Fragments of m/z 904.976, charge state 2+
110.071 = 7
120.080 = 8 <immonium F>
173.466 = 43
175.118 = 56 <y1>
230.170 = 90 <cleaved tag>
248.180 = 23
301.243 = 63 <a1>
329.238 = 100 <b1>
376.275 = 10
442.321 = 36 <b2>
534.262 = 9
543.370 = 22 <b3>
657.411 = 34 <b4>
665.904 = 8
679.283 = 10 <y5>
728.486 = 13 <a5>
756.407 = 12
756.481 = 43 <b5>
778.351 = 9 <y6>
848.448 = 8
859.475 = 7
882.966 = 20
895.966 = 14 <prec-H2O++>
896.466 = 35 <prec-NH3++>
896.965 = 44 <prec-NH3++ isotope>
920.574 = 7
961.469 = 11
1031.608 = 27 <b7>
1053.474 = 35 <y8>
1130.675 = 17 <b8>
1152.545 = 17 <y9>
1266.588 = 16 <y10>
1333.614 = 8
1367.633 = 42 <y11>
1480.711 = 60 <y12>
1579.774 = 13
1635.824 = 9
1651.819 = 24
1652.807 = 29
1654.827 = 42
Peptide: [TMT6plex]-VLTNVFQVC[Carbamidomethyl]QTDR [0.99]
Mods: a TMT 6/10/11-plex tag on the N-terminus and carbamidomethylation on C9; Formula: C75[13C]4H130N21[15N]O24S; Bond coverage: 8 of 12; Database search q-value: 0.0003; Observed mass: 1807.937 Da

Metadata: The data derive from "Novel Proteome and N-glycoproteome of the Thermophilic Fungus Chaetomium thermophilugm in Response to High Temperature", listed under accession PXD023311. The material is from Thermochaetoides thermophila. The sample: strain: CGMCC 3.17990; material: mycelium; medium: CCM medium; time: 3 days growth; temperature: 30, 50 and 55 °C mixed in one TMT set; fraction: 4. Proteins were subjected to digestion with trypsin. Note that the data were acquired on Q Exactive Plus with HCD fragmentation.